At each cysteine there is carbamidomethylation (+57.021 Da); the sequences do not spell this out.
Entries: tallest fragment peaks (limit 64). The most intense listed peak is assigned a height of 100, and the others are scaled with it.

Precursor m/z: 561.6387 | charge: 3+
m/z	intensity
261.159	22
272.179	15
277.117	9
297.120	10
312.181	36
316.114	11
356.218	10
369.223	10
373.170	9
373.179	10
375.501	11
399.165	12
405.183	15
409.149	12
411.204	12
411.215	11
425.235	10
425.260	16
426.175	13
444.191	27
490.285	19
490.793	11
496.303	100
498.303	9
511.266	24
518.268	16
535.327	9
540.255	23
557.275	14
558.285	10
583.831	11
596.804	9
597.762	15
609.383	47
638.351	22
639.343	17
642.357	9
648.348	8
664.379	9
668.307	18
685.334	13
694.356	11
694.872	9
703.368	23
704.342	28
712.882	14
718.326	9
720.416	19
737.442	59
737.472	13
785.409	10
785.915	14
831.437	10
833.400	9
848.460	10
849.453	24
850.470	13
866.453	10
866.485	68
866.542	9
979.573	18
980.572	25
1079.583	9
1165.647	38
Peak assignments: y2 +HR (312.181); y3 +L (425.260); y4 +A (496.303); y5 +I (609.383); y6 +Q (737.442); y6(2+) (369.223); y7 +E (866.485); y8 +L (979.573); y8(2+) (490.285); y9 +W (1165.647); y12(2+) +FEQ (785.409); b2 +LF (261.159); b4 +EQ (518.268); b5 +W (704.342); y6-NH3 (720.416); y7-H2O (848.460); y7-NH3 (849.453); y7-NH3(2+) (425.235); y10-H2O(2+) (638.351); y11-NH3(2+) (703.368); int. FE (277.117); int. EQW-H2O (426.175); int. EQW (444.191); int. EQWL (557.275); y12(2+) iso1 (785.915)
Putative peptide: LFEQWLEQIALHR
P(correct): 0.99
Modified residues: none
Mass error: +0.1 ppm
Intensity explained: 59%
Cleavages seen: 10 of 12
Neutral mass: 1681.894 Da
Residues the ladder does not order: E3-Q4, H12-R13

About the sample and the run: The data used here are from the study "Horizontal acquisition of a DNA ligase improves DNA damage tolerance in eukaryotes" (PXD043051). Taxonomy: Adineta vaga. Experimental condition: material: whole animal soluble protein extract. Digestion of the proteins employed trypsin. The mass spectrometer was timsTOF Pro.